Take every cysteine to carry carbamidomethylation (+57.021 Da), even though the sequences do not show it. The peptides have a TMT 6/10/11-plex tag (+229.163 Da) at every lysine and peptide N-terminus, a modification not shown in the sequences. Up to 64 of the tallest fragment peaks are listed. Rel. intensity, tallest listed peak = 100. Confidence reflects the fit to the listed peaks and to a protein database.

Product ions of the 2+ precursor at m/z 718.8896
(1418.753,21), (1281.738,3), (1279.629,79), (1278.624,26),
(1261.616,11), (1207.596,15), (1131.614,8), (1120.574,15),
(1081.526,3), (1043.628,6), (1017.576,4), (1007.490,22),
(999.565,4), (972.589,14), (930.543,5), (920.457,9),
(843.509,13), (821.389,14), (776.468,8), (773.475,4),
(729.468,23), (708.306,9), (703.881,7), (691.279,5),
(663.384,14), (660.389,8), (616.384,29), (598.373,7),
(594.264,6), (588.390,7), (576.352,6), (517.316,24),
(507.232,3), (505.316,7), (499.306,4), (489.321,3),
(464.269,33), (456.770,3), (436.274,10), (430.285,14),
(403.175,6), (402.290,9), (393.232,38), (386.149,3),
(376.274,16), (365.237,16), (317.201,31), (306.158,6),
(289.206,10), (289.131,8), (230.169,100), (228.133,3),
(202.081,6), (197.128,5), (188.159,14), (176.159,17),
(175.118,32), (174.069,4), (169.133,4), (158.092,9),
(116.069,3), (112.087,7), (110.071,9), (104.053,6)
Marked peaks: 175.118 [y1 +R]; 306.158 [y2 +M]; 507.232 [y4 +SN]; 594.264 [y5 +S]; 708.306 [y6 +N]; 821.389 [y7 +L]; 920.457 [y8 +V]; 1007.490 [y9 +S]; 1120.574 [y10 +L]; 317.201 [b1 +S]; 430.285 [b2 +L]; 517.316 [b3 +S]; 616.384 [b4 +V]; 729.468 [b5 +L]; 843.509 [b6 +N]; 930.543 [b7 +S]; 1017.576 [b8 +S]; 1131.614 [b9 +N]; 158.092 [y1-NH3]; 289.131 [y2-NH3]; 403.175 [y3-NH3]; 691.279 [y6-NH3]; 499.306 [b3-H2O]; 598.373 [b4-H2O]; 999.565 [b8-H2O]; 289.206 [a1]; 402.290 [a2]; 489.321 [a3]; 588.390 [a4]; 104.053 [immonium M]; 112.087 [immonium R-NH3]; 230.169 [tag ion]
Sequences that fit:
#1 SLSVLNSSNMR, firm
Mods: only the fixed ones
Precursor error: -0.7 ppm
Cleavages seen: 10 of 10
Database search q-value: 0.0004
Protein match: Replication protein A subunit (NEMVEDRAFT_v1g171280, A7SJL0)
Protein positions: 401-411
Taxon: Nematostella vectensis
Precursor neutral mass: 1435.765 Da

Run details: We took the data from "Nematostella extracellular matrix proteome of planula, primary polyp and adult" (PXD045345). The biological material was derived from Nematostella vectensis. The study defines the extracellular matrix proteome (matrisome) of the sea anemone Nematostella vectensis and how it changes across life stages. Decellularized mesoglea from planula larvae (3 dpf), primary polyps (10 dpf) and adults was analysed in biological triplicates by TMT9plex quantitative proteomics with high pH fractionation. The protein sample was treated with trypsin for digestion. Measurements were performed with Q Exactive as the instrument.